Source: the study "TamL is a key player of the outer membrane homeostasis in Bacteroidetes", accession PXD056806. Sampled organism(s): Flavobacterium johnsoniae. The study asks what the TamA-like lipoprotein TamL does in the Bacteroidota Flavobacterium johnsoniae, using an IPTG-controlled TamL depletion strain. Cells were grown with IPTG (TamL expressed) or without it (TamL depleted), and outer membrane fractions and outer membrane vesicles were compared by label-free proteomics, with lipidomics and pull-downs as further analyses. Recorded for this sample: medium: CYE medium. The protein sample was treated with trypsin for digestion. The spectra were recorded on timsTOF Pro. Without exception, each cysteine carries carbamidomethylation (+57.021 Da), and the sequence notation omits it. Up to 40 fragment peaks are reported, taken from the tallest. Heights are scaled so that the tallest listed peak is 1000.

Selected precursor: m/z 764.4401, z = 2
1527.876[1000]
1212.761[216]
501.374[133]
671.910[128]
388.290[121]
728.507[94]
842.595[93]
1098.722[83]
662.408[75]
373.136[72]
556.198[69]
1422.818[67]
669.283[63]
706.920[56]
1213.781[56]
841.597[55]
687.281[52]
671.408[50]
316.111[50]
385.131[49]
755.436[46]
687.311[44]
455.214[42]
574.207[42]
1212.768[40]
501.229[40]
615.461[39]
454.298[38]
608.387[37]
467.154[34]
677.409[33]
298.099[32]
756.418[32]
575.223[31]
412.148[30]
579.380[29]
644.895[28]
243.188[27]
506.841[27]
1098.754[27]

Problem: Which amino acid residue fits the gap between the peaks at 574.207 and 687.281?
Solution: It works out to 113.074, which fits leucine or isoleucine (L/I) (residue mass 113.084).

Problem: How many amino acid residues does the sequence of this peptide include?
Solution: A total of 15 residues.

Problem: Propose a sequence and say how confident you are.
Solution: DAEGGSGIINIILKK
Conf.: 0.99

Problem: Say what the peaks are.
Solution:
mz,ion
388.290,y3
501.374,y4
728.507,y6
841.597,y7
1098.722,y10
1212.768,y12
671.408,y13²⁺
706.920,y14²⁺
316.111,b3
373.136,b4
574.207,b7
687.281,b8
662.408,y13-H2O²⁺
298.099,b3-H2O
412.148,b5-H2O
556.198,b7-H2O
669.283,b8-H2O
755.436,p-H2O²⁺
1527.876,p
454.298,int(IINI)
1213.781,y12 13C

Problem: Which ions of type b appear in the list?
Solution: b3, b4, b7 and b8.

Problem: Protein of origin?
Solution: TonB-dependent receptor (BKM63_23200, A0A1J7CJE6), residues 219 to 233; number of other genes with the same peptide: 1.

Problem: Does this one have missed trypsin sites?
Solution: 1, after K14.

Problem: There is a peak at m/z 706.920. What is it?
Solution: The annotation at m/z 706.920 is y14²⁺, which stands for the last 14 residues (AEGGSGIINIILKK), charge 2+.